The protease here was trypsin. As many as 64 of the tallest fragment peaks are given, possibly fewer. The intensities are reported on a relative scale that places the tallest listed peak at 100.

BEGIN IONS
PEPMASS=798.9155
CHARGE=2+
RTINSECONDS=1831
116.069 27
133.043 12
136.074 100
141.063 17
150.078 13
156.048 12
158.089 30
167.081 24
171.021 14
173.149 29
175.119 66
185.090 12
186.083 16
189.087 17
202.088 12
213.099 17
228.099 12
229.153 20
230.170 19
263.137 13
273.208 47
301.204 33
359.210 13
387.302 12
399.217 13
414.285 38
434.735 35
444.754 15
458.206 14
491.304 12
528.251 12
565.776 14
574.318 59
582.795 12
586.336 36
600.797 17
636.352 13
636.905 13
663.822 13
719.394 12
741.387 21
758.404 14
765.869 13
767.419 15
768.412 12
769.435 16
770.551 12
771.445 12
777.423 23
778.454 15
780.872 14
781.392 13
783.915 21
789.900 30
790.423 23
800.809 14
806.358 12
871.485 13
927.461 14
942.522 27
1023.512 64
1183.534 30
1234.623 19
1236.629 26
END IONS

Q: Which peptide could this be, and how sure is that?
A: [TMT6plex]-AIC[Carbamidomethyl]PSLAYETSR
Chance of being right: 99%

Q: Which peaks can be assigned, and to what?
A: 133.043 = imm. C(cam), 136.074 = imm. Y, 158.089 = y1-17, 175.119 = y1, 230.170 = cleaved tag, 273.208 = a1, 301.204 = b1, 414.285 = b2, 458.206 = int IC[Carbamidomethyl]PS, 574.318 = b3, 758.404 = b5, 789.900 = parent-18^2, 871.485 = b6, 942.522 = b7, 1023.512 = y9, 1183.534 = y10, 1234.623 = b9

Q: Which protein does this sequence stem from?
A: glutamate synthase (ferredoxin) (A0A2K9RG53, Haematococcus lacustris), residues 779 to 790; number of other genes with the same peptide: 2.

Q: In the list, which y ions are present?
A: y1, y9 and y10.